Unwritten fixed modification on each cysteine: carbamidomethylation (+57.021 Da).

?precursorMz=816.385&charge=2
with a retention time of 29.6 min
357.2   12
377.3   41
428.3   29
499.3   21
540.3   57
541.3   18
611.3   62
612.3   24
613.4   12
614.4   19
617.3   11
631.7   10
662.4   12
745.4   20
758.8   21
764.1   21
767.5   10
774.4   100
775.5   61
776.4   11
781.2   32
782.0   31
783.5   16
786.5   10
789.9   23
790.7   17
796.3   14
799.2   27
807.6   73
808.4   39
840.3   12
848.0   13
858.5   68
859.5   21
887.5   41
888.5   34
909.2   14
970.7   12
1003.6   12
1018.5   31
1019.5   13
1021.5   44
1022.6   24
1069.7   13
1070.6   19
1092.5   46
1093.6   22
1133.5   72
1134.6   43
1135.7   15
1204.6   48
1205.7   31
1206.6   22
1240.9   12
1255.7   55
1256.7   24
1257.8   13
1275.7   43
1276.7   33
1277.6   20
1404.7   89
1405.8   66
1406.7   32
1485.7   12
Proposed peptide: VQEAADMLYAYTEK
How sure: very high
Molecular formula: C72H110N16O25S
Share of listed intensity explained: 71%
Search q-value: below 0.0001
Source protein: Dipeptidase (B2M23_18215, A0AAC9W4N5)
Annotation: b3+ = 357.2 | y3+ = 377.3 | b4+ = 428.3 | b5+ = 499.3 | y4+ = 540.3 | y4+ 13C = 541.3 | y5+ = 611.3 | y5+ 13C = 612.3 | b6+ = 614.4 | b7+ = 745.4 | y6+ = 774.4 | y6+ 13C = 775.5 | precursor-H2O++ = 807.6 | b8+ = 858.5 | b8+ 13C = 859.5 | y7+ = 887.5 | b9-H2O+ = 1003.6 | y8+ = 1018.5 | y8+ 13C = 1019.5 | b9+ = 1021.5 | b9+ 13C = 1022.6 | b10+ = 1092.5 | b10+ 13C = 1093.6 | y9+ = 1133.5 | y9+ 13C = 1134.6 | y10+ = 1204.6 | y10+ 13C = 1205.7 | b11+ = 1255.7 | b11+ 13C = 1256.7 | y11+ = 1275.7 | y11+ 13C = 1276.7 | y12+ = 1404.7 | y12+ 13C = 1405.8 | b13+ = 1485.7

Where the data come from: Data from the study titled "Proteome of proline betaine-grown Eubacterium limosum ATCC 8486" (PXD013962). The sample originates from Eubacterium limosum. Conditions of this sample: strain: ATCC 8486; material: cells; medium: defined medium with 50 mM proline betaine; treatment: growth substrate proline betaine. The peptides result from digestion with trypsin. Spectra were acquired on Orbitrap Fusion. Fragment tolerance: 0.5 m/z.